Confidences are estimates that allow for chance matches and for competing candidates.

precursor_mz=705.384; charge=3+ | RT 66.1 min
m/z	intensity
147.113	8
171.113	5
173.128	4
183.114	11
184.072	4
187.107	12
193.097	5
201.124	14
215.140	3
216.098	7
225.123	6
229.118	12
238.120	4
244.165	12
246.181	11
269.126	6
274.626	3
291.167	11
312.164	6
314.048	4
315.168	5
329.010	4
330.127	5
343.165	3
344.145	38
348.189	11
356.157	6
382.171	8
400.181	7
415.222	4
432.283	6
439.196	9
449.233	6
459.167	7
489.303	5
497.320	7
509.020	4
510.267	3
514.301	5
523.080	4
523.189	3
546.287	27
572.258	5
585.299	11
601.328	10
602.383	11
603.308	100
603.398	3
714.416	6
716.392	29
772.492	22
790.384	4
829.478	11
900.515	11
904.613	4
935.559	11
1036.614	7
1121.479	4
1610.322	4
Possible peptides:
* IDDVELSKSNIALIGPTGSGK (prob. 99%)
Molecular formula: C91H156N24O33 | Calculated monoisotopic mass: 2113.1267 Da | Intensity explained: 58% | Bond coverage: 12 of 20 | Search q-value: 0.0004 | Stretches of unproven order: I1-D2, V4-E5, L6-I11, S19-G20
Matched peaks:
* 147.113 = y1
* 171.113 = internal IG
* 187.107 = y2-NH3
* 201.124 = a2
* 225.123 = y5 2+
* 229.118 = b2
* 291.167 = y3
* 315.168 = internal SNI
* 330.127 = internal DDV
* 344.145 = b3
* 348.189 = y4
* 400.181 = internal PTGSG
* 449.233 = y5
* 546.287 = y6
* 572.258 = b5
* 585.299 = y7-H2O
* 603.308 = y7
* 716.392 = y8
* 829.478 = y9
* 900.515 = y10

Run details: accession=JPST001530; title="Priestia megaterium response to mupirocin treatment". The sample analysed here came from Priestia megaterium NBRC 15308 = ATCC 14581. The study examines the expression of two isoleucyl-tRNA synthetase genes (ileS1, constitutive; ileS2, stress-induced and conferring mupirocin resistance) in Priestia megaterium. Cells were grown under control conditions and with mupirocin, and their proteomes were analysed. The sample: strain: NBRC 15308 (ATCC 14581). The digestion used trypsin. The mass spectrometer was Q Exactive.